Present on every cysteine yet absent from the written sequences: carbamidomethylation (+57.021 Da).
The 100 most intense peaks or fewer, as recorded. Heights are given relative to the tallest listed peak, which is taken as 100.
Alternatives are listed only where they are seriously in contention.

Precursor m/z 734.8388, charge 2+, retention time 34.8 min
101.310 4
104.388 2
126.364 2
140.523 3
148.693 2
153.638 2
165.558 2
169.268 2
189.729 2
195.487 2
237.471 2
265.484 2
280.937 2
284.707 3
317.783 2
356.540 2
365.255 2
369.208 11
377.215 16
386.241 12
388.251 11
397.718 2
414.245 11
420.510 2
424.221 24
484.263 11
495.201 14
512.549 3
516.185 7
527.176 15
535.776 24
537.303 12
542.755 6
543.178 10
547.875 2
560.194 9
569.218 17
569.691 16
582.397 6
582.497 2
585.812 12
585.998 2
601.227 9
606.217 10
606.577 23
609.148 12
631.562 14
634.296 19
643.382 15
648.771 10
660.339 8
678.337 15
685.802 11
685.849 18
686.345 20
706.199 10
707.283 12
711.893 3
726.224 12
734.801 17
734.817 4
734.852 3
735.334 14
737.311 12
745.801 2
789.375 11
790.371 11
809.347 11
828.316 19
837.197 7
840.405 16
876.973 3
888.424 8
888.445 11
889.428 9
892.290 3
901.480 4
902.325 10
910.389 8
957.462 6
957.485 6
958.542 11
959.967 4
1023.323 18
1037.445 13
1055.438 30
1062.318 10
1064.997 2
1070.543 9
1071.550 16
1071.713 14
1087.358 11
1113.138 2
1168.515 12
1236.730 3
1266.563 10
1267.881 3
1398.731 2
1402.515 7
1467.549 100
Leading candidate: SNVLS(ph)VEEGEGLR
Chance of being right: 0.99
Other contenders: none
Monoisotopic mass: 1467.6607 Da; Error: +1.6 ppm; Intensity explained: 21%; Protein: Treslin (TICRR, Q7Z2Z1); Position in protein: 1480-1492
Interpreted peaks:
y6: 660.339
y7: 789.375
y8: 888.445
y9: 1055.438
y10: 1168.515
y11++: 634.296
b7: 809.347
y9-H3PO4: 957.462
y9-H2O: 1037.445
y10-H3PO4: 1070.543
y10-H3PO4++: 535.776
b8-H3PO4: 840.405
prec-H3PO4++: 685.849
prec-H3PO4++ isotope: 686.345

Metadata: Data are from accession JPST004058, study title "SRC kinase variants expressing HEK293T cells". The sample is from Homo sapiens. Cleaved with trypsin.